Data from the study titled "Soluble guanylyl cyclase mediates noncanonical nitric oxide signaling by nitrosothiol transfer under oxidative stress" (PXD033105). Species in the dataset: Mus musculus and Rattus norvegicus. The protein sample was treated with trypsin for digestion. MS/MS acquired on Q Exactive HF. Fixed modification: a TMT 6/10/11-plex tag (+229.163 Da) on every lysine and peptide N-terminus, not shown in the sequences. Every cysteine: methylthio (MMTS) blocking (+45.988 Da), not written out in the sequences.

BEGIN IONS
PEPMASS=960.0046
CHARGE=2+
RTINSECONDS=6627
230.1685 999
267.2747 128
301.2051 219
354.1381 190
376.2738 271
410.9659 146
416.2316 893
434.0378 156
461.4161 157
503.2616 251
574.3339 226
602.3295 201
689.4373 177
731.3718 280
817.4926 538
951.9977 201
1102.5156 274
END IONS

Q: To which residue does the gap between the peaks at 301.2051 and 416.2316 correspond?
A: The gap equals 115.0265 and corresponds to aspartate (D), which has a residue mass of 115.0269.

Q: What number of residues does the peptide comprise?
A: Its length is 14 residues.

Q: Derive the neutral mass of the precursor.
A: 1917.995 Da, found by subtracting 1.00728 from the m/z and multiplying the difference by 2.

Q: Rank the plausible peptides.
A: {"ADSVEQQDGAALEK": "99%"}

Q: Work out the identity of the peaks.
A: 230.1685 [whole tag]; 301.2051 [b1]; 376.2738 [y1]; 416.2316 [b2]; 503.2616 [b3]; 574.3339 [a4]; 602.3295 [b4]; 689.4373 [y4]; 731.3718 [b5]; 817.4926 [y6]; 1102.5156 [b8]